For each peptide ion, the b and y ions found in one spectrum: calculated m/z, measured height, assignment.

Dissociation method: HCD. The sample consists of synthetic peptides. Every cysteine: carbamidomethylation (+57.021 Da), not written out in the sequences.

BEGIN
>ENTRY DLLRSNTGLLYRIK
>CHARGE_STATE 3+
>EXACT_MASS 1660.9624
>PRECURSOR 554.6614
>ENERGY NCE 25
# mz|Relative|Annotation
1083.616|4|b10
970.532|47|b9
862.551|16|y7
857.448|71|b8
805.529|15|y6
800.426|10|b7
758.436|25|b13++
717.433|46|y12++
701.894|10|b12++
699.378|11|b6
692.445|89|y5
660.891|9|y11++
579.361|100|y4
542.311|11|b10++
498.303|3|b4
485.769|17|b9++
482.303|8|y8++
431.779|16|y7++
429.227|22|b8++
416.298|8|y3
403.268|16|y6++
400.717|16|b7++
346.726|44|y5++
290.184|6|y4++
260.197|4|y2
229.118|13|b2
147.113|10|y1
END

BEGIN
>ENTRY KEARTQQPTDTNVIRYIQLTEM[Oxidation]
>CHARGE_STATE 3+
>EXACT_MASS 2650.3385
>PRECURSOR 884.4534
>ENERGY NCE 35
# mz|Relative|Annotation
1243.654|11|b21++
1182.619|3|y9
1179.132|6|b20++
1155.575|15|b10
1128.608|9|b19++
1072.066|32|b18++
1069.535|1|y8
1008.037|15|b17++
951.495|8|b16++
869.963|14|b15++
842.448|14|b7
791.913|2|b14++
735.371|4|b13++
714.389|6|b6
685.837|7|b12++
637.286|2|y5
628.815|3|b11++
586.331|2|b5
578.291|7|b10++
520.778|3|b9++
509.228|5|y4
485.283|3|b4
470.254|2|b8++
421.728|6|b7++
396.144|19|y3
357.698|2|b6++
295.096|20|y2
258.145|1|b2
166.053|100|y1
END

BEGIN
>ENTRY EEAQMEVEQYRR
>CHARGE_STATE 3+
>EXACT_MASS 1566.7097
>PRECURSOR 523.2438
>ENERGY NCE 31
# mz|Relative|Annotation
719.841|7|y11++
655.320|73|y10++
622.342|2|y4
619.801|32|y9++
555.772|100|y8++
490.251|42|y7++
425.730|24|y6++
376.196|9|y5++
311.675|5|y4++
259.092|5|b2
175.119|5|y1
END

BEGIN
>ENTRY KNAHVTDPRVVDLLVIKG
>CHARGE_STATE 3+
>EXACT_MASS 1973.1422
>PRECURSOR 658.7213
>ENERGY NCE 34
# mz|Relative|Annotation
886.015|3|b16++
829.473|18|b15++
779.939|23|b14++
766.384|91|b7
723.397|13|b13++
666.855|8|b12++
651.357|4|b6
642.455|3|y6
604.890|100|y11++
550.310|14|b5
510.273|1|b9++
451.241|10|b4
416.287|3|y4
317.218|16|y3
314.182|3|b3
226.124|4|b4++
204.134|49|y2
END

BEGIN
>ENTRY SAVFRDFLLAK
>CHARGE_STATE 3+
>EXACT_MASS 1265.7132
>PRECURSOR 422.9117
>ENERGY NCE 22
# mz|Relative|Annotation
590.348|19|y10++
554.829|100|y9++
505.295|30|y8++
431.761|2|y7++
331.234|3|y3
258.145|2|b3
218.150|3|y2
159.076|15|b2
147.113|3|y1
END

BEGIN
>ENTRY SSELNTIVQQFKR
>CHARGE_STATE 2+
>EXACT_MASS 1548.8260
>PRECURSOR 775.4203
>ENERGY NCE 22
# mz|Relative|Annotation
1375.722|7|b12
1246.727|4|y10
1133.643|43|y9
1100.558|2|b10
1019.600|38|y8
972.500|2|b9
918.552|40|y7
805.468|100|y6
745.373|14|b7
731.904|9|y12++
706.399|48|y5
688.388|27|y11++
632.289|20|b6
623.867|46|y10++
578.341|19|y4
567.325|23|y9++
531.241|10|b5
510.303|2|y8++
450.282|11|y3
417.198|20|b4
304.114|33|b3
303.214|10|y2
175.119|29|y1
175.071|4|b2
END

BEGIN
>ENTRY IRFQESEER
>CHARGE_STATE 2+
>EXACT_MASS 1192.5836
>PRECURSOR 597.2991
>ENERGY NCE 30
# mz|Relative|Annotation
1019.479|61|b8
924.406|51|y7
890.437|45|b7
777.337|9|y6
761.394|7|b6
674.362|24|b5
649.279|13|y5
545.319|6|b4
540.757|9|y8++
520.236|24|y4
462.707|2|y7++
433.204|2|y3
417.261|2|b3
304.162|45|y2
270.192|14|b2
175.119|100|y1
END